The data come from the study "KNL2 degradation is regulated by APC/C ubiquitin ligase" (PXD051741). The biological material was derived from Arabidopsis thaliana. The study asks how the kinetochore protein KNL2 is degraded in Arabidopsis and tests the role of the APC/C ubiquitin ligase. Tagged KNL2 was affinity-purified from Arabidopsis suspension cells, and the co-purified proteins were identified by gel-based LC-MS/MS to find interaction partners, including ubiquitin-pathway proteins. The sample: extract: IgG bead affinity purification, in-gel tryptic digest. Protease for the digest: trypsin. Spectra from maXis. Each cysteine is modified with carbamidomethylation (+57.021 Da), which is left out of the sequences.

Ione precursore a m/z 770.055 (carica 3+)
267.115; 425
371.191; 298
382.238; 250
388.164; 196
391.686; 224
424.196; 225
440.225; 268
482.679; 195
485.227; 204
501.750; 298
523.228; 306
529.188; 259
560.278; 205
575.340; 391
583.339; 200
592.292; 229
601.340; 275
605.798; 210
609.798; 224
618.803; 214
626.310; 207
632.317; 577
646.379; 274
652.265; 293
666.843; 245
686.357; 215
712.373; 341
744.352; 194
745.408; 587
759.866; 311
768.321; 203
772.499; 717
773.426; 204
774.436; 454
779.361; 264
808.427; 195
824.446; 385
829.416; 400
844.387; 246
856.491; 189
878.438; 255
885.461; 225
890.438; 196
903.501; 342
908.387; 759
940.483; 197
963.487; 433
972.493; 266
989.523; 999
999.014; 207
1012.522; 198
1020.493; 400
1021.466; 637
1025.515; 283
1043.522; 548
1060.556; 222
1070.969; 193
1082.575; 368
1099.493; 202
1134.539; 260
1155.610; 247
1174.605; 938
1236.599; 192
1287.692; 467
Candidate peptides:
- MYDLEQQIINASQQAESLVK	secure, 99%
PTMs: none
Formula: C99H162N26O35S
Calculated monoisotopic mass: 2307.1417 Da
Bonds covered: 10 of 19
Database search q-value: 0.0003
Measured neutral mass: 2307.143 Da
Annotated peaks: 989.523: y9, 1174.605: y11, 908.387: b7, 1021.466: b8, 1287.692: y12, 774.436: y7, 267.115: a2, 575.340: y5, 523.228: b4, 371.191: int LEQ, 652.265: b5, 646.379: y6, 972.493: y9-NH3, 1134.539: b9, 885.461: y8-NH3, 1060.556: y10, 999.014: y18-NH3^2+